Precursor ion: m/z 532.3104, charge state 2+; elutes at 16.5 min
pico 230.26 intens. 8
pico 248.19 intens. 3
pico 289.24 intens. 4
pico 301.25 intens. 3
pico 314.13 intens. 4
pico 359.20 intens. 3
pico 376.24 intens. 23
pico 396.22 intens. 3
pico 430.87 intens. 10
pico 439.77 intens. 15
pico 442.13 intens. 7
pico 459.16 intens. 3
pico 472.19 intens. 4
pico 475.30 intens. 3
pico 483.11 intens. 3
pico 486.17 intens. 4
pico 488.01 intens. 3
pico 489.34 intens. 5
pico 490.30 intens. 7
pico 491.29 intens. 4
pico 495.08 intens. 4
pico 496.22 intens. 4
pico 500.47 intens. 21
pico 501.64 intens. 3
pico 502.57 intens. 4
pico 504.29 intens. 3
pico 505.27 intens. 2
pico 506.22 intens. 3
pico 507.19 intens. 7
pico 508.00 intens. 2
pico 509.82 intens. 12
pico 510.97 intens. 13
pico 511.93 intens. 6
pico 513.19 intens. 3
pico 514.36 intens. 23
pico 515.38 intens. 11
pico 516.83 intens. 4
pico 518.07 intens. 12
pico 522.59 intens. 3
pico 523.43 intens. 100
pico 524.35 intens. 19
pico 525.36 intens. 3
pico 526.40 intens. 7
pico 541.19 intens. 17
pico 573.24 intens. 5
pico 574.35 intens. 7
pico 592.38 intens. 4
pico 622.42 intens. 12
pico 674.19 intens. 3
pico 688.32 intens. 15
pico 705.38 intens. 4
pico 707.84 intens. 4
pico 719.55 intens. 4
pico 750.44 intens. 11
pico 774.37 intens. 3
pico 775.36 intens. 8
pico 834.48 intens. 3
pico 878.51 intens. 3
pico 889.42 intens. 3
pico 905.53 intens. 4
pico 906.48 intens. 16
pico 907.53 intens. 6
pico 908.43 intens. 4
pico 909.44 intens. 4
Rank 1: (tmt)-LTPFSNR (moderate)
Neutral mass: 1062.606 Da
Ion assignments: 523.43 -> prec-H2O^2, 376.24 -> y3, 541.19 -> b3, 688.32 -> b4, 775.36 -> b5, 289.24 -> y2, 506.22 -> y4-NH3, 513.19 -> a3, 889.42 -> b6

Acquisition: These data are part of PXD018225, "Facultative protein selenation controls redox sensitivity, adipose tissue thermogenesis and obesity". Derived from Mus musculus. The digesting enzyme was trypsin. Setup: LTQ Orbitrap Velos, CID. The fragment scans are low resolution (about ±0.5 m/z).